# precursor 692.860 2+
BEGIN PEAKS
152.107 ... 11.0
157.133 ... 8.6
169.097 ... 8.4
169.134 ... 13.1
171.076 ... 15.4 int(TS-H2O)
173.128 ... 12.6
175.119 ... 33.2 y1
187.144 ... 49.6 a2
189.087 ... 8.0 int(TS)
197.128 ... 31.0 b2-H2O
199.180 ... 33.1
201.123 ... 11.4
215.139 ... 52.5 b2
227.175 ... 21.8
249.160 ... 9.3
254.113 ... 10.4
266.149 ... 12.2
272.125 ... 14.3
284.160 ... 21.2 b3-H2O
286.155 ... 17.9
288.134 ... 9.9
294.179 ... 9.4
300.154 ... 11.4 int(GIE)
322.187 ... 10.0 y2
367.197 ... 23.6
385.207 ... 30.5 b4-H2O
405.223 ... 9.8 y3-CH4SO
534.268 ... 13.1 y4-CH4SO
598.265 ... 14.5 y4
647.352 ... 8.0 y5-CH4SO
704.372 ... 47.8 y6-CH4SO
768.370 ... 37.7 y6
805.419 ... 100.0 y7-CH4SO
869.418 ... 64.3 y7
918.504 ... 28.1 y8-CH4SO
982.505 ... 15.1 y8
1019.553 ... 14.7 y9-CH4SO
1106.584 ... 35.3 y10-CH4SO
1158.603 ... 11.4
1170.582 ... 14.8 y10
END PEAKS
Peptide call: LTSTITGIEM[+15.9949]FR 99%
Molecular formula: C60H101N15O20S; Monoisotopic mass: 1383.7068 Da

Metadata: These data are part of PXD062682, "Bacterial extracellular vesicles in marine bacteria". Sample conditions: organism: marine metagenome; setting: surface seawater, about 6 m depth, South Pacific Ocean. Enzymatic digestion was performed using trypsin. Which instrument and fragmentation? Q Exactive HF and HCD.